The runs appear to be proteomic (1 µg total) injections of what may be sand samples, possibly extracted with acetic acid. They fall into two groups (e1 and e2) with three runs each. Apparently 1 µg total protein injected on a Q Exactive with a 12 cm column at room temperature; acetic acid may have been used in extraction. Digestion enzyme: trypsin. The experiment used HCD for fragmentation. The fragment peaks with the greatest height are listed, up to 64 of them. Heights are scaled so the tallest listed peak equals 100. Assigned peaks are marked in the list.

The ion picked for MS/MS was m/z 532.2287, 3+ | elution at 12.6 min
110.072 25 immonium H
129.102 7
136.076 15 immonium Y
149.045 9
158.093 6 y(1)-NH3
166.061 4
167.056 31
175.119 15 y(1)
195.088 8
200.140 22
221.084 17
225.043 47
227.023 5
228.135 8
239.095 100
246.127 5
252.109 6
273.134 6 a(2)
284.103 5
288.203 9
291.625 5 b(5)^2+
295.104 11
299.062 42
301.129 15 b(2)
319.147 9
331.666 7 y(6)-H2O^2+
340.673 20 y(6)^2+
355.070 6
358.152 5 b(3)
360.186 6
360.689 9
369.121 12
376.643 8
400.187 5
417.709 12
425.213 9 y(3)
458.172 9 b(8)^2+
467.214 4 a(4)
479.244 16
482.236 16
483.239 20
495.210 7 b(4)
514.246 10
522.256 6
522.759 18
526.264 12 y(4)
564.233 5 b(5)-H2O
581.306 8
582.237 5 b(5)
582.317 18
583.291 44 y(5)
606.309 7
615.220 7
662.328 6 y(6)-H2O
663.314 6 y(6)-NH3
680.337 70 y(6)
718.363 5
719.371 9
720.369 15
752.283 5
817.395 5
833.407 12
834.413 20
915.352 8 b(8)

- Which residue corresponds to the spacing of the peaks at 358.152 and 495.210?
  A difference of 137.058 is observed; it matches histidine (H), residue mass 137.059.

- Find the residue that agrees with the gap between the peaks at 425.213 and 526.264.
  The gap comes to 101.051. The residue that fits is threonine (T), residue mass 101.048.

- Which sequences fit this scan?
    YHGHSMSDPGTSYR, 99%

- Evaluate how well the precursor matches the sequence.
  The error is +0.8 ppm, given a calculated m/z of 532.2283.

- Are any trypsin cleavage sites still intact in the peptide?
  None.

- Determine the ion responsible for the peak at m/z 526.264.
  m/z 526.264 corresponds to y(4), i.e. the last 4 residues (TSYR), charge 1+.

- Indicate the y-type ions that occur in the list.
  y1, y3, y4, y5 and y6.